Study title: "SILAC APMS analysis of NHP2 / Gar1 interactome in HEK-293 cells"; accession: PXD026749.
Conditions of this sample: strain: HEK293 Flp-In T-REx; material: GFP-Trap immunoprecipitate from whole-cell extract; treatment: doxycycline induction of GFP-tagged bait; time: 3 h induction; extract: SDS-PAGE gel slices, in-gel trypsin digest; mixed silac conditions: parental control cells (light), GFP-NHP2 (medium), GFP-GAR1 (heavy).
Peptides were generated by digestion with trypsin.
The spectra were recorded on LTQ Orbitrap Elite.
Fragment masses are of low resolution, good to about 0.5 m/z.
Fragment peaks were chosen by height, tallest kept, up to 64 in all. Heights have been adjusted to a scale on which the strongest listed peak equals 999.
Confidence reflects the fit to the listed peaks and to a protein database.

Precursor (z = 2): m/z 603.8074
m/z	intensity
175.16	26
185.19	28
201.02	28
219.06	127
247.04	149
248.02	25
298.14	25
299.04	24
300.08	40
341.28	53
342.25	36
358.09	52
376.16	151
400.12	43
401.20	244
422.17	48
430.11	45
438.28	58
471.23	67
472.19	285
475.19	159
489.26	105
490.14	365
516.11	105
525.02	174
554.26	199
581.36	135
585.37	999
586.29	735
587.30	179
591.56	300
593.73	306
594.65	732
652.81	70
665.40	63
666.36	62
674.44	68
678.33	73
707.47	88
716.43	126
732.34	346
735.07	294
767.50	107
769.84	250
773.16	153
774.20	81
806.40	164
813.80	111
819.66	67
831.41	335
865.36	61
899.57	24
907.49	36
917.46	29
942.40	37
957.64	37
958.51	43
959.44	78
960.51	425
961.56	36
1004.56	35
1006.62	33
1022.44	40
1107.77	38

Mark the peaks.
y1 +R[Label:13C(6)15N(4)]	185.19
y2 +D	300.08
y3 +T	401.20
y4 +A	472.19
y5 +L	585.37
y6 +M[Oxidation]	732.34
y7 +V	831.41
y8 +E	960.51
y9++ +F	554.26
b2 +VF	247.04
b3 +E	376.16
b4 +V	475.19
b7 +M[Oxidation]LA	806.40
b8 +T	907.49
b9 +D	1022.44
y8-H2O	942.40
b3-H2O	358.09
b9-H2O	1004.56
a2	219.06
precursor-H2O++	594.65
y8 isotope	961.56

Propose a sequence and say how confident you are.
VFEVM[Oxidation]LATDR[Label:13C(6)15N(4)]
How sure: secure

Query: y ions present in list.
y1, y2, y3, y4, y5, y6, y7, y8 and y9.